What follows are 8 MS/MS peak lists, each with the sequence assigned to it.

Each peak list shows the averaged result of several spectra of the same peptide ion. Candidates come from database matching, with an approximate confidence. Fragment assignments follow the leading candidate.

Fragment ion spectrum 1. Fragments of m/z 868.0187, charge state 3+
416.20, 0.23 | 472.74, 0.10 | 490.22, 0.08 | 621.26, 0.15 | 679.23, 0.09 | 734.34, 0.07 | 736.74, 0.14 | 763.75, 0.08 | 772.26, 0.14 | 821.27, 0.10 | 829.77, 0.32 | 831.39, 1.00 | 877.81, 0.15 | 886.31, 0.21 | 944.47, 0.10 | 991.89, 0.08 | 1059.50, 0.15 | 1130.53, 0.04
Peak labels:
- 416.20: y7^2+
- 472.74: y8^2+
- 490.22: y4
- 621.26: y5
- 679.23: b14^2+
- 734.34: y6
- 736.74: b15^2+
- 763.75: b16-NH3^2+
- 772.26: b16^2+
- 829.77: b17^2+
- 831.39: y7
- 877.81: b18-NH3^2+
- 886.31: b18^2+
- 944.47: y8
- 1059.50: y9
- 1130.53: y10
Possible sequences:
* MHQTGNDGGGDDGDDADLPLMDEAR: 90%

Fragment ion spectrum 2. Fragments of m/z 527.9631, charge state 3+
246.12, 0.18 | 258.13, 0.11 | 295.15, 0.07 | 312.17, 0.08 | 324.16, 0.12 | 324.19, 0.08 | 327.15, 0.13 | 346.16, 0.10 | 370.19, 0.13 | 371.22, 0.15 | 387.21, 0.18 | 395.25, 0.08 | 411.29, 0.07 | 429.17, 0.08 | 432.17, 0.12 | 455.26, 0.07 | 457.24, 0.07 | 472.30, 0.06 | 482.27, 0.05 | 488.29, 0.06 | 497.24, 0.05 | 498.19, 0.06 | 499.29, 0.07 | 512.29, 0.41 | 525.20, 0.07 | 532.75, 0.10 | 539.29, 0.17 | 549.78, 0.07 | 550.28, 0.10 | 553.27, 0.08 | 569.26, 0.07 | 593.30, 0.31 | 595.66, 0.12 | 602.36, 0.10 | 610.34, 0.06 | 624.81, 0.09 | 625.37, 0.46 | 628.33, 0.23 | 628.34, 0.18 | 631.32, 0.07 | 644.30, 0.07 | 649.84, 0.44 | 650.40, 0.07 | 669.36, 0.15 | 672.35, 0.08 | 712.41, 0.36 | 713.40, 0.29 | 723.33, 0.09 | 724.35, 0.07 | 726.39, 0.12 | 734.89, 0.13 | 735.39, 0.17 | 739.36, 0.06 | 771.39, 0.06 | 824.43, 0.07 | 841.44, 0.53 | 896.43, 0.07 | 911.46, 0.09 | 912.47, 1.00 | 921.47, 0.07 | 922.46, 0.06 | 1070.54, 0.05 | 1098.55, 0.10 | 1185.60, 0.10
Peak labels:
- 295.15: y2-NH3
- 312.17: y2
- 512.29: y4
- 549.78: y9^2+
- 593.30: y10^2+
- 625.37: y5
- 649.84: y11^2+
- 712.41: y6
- 713.40: y6 iso1
- 726.39: y13-NH3^2+
- 734.89: y13^2+
- 735.39: y13^2+ iso1
- 824.43: y7-NH3
- 841.44: y7
- 912.47: y8
- 1098.55: y9
- 1185.60: y10
Possible sequences:
* LGILSWAESLSLHR: 99%

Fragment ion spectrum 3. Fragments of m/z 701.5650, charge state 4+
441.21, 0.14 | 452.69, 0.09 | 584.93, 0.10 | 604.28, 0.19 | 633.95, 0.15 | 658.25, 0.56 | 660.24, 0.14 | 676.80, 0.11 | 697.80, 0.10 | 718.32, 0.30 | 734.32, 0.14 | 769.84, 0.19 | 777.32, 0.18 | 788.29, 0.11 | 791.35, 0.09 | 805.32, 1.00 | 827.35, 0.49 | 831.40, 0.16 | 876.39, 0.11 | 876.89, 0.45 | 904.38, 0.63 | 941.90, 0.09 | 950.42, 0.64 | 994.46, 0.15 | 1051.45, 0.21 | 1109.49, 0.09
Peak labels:
- 441.21: y3
- 452.69: b8^2+
- 584.93: y14^3+
- 604.28: y4
- 633.95: y15^3+
- 658.25: b6
- 676.80: y10^2+
- 718.32: y5
- 734.32: y11^2+
- 769.84: y12^2+
- 777.32: a7
- 788.29: b7-NH3
- 805.32: b7
- 827.35: y13^2+
- 831.40: y6
- 876.39: a8
- 876.89: y14^2+
- 904.38: b8
- 941.90: y15-NH3^2+
- 950.42: y15^2+
- 994.46: y7
- 1051.45: b9
- 1109.49: y8
Possible sequences:
* NHGSFDFVFVDADKDN(+0.98)YLNYHER: 99%

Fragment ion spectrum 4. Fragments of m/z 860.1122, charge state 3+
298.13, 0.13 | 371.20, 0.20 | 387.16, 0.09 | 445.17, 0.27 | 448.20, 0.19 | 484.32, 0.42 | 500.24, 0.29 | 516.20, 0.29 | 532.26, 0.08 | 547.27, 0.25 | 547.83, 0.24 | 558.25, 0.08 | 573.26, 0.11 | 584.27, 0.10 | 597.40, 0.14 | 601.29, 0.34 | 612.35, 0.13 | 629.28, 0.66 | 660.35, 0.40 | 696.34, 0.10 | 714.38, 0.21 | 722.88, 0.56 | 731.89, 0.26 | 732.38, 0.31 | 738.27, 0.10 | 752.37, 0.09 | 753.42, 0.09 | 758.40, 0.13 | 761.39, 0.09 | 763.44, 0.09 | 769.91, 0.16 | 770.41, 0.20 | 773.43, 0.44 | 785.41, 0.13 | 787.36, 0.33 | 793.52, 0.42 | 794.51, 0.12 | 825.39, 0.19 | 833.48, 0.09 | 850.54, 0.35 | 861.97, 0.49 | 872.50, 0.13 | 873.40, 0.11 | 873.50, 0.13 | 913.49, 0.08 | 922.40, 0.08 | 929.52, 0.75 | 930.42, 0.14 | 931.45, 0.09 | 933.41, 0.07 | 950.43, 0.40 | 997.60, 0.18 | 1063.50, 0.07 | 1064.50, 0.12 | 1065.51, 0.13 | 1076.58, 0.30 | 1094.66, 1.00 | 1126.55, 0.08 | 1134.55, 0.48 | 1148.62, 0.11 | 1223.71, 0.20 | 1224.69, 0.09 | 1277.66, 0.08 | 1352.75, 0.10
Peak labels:
- 298.13: int(PAE)
- 448.20: y4
- 547.27: y5
- 573.26: int(PAEAFG)
- 660.35: y6
- 722.88: y14^2+
- 758.40: y15^2+
- 773.43: y7
- 787.36: b7
- 872.50: y8
- 873.50: y8 iso1
- 929.52: y9
- 933.41: b8-NH3
- 950.43: b8
- 1063.50: b9
- 1076.58: y10
- 1134.55: b10
Possible sequences:
* LVAC(+57.02)QSQYLAPAEAFGVLLVN(+0.98)DAK: 90%

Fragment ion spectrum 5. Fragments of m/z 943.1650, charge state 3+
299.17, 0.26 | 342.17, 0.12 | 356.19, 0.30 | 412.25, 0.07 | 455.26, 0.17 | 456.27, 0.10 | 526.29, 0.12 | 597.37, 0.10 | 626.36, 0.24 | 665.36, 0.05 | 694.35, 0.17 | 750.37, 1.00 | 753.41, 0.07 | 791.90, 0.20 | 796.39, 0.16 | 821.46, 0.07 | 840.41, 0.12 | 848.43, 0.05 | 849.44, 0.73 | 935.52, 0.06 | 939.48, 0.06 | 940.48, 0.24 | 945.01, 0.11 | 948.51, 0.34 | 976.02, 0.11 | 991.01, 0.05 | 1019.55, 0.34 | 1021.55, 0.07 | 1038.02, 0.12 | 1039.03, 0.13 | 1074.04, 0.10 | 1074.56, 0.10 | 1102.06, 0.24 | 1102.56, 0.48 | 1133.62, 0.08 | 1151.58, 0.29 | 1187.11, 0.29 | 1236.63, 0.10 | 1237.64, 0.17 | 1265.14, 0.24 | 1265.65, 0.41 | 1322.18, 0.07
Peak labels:
- 299.17: b3
- 356.19: b4
- 455.26: b5
- 456.27: b5 iso1
- 526.29: b6
- 665.36: b8-NH3
- 750.37: y8
- 753.41: b9
- 796.39: b17-NH3^2+
- 848.43: b18^2+
- 849.44: y9
- 935.52: b11-H2O
- 940.48: b20^2+
- 948.51: y10
- 1019.55: y11
- 1038.02: y21^2+
- 1102.06: y23^2+
- 1102.56: y23^2+ iso1
- 1151.58: y24^2+
- 1187.11: y25^2+
- 1236.63: y26^2+
- 1265.14: y27^2+
- 1265.65: y27^2+ iso1
Possible sequences:
* NAIGVAVGASLGHTVC(+57.02)TSLAVVGGSMLASK: 90%

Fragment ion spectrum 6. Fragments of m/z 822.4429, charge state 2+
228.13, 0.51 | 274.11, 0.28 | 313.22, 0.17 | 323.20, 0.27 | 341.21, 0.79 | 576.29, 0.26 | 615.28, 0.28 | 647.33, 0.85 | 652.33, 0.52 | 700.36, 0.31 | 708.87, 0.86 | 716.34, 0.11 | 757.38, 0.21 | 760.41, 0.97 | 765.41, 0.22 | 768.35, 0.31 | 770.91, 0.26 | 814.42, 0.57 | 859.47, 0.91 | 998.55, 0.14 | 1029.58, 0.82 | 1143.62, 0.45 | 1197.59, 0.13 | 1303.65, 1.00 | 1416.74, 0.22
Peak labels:
- 228.13: b2
- 274.11: int(IC(+57.02))
- 313.22: a3
- 323.20: b3-H2O
- 576.29: y5
- 615.28: b5
- 647.33: y6
- 652.33: y12^2+
- 700.36: y13-NH3^2+
- 708.87: y13^2+
- 760.41: y7
- 765.41: y14^2+
- 859.47: y8
- 1029.58: y10
- 1143.62: y11
- 1303.65: y12
- 1416.74: y13
Possible sequences:
* NLIC(+57.02)NGLVLAEDGKK: 99%

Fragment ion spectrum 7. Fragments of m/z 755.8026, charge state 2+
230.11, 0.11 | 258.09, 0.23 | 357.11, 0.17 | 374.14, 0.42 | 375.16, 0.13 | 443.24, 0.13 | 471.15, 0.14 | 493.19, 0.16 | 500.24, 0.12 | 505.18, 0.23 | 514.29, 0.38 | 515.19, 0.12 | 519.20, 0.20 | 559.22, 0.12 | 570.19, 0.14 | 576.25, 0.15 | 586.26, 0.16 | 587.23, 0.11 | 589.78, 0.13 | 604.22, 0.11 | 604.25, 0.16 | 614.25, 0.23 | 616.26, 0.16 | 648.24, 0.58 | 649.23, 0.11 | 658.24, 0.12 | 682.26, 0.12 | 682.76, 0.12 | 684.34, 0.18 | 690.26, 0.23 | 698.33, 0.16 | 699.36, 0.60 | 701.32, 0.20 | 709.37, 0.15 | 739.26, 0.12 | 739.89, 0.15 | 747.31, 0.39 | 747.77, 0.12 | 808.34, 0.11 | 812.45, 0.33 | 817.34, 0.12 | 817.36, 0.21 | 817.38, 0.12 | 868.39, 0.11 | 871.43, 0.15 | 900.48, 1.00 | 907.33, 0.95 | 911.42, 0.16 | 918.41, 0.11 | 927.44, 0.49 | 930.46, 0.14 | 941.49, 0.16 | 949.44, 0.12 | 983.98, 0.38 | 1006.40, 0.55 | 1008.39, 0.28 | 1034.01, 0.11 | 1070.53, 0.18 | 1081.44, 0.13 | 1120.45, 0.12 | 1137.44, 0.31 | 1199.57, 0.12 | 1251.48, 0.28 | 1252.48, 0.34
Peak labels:
- 357.11: b3-NH3
- 374.14: b3
- 505.18: b4
- 519.20: y4
- 576.25: a5
- 587.23: b5-NH3
- 604.25: b5
- 648.24: y5
- 649.23: y5 iso1
- 690.26: y11^2+
- 747.31: y6
- 907.33: y7
- 1006.40: y8
- 1137.44: y9
- 1251.48: y10
- 1252.48: y10 iso1
Possible sequences:
* MQNMVC(+57.02)VETMMH: 99%

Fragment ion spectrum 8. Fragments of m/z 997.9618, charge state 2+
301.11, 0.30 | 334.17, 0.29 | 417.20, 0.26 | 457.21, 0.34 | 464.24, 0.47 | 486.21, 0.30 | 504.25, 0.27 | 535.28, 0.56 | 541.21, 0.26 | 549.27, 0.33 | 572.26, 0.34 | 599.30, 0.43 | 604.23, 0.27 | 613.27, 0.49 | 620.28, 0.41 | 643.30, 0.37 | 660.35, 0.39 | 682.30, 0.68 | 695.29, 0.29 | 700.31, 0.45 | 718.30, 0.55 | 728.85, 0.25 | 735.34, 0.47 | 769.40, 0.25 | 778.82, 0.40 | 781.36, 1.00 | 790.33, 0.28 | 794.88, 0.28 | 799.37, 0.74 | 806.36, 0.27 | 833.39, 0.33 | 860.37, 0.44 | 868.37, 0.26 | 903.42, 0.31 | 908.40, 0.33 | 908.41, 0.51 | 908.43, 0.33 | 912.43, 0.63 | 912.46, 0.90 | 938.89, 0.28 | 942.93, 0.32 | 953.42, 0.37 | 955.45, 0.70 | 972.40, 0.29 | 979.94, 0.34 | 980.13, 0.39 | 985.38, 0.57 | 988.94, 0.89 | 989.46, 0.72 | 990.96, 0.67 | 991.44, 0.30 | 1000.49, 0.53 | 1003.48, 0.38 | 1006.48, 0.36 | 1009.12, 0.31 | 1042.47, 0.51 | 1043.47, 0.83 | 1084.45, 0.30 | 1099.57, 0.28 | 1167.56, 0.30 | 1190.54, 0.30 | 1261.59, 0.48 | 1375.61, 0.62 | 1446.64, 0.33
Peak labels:
- 301.11: int(NAD)
- 334.17: b3
- 417.20: b4-H2O
- 464.24: y4
- 535.28: y5
- 549.27: b5
- 620.28: b6
- 718.30: b7-NH3
- 735.34: b7
- 806.36: b8
- 953.42: b9
- 955.45: y9
- 988.94: precursor-H2O^2+
- 989.46: precursor-NH3^2+
- 1042.47: y10
- 1375.61: y13
- 1446.64: y14
Possible sequences:
* LYGTNADAFSSDFAASMVK: 99%

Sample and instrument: The sample was taken from Zea mays. Precursor fragmentation: CID.